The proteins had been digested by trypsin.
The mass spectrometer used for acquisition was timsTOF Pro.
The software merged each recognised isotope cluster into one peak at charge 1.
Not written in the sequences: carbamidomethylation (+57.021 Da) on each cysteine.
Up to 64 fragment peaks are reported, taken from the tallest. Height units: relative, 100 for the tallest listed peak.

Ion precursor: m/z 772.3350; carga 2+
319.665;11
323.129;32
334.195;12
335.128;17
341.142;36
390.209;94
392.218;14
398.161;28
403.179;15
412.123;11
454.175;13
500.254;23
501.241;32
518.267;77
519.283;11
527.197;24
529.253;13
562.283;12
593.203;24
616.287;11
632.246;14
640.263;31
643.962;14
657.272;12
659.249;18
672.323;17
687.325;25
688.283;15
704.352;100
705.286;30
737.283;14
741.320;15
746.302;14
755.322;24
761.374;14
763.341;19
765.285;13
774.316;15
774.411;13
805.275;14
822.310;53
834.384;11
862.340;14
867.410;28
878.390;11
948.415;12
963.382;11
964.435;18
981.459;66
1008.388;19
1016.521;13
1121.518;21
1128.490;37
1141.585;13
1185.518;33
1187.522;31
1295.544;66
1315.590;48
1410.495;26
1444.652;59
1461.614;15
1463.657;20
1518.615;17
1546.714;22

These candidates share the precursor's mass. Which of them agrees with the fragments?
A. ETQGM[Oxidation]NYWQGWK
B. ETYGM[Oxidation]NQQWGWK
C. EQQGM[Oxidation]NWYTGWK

The answer is A.

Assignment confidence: 99%
Peaks accounted for: b3-H2O (341.142) | y3 (390.209) | b4-H2O (398.161) | y4-NH3 (501.241) | y4 (518.267) | b6-H2O (659.249) | y5-NH3 (687.325) | y5 (704.352) | p-H2O++ (763.341) | b7-H2O (822.310) | y6 (867.410) | y7-NH3 (964.435) | y7 (981.459) | b8-H2O (1008.388) | y9-CH4SO (1121.518) | y8 (1128.490) | y9 (1185.518)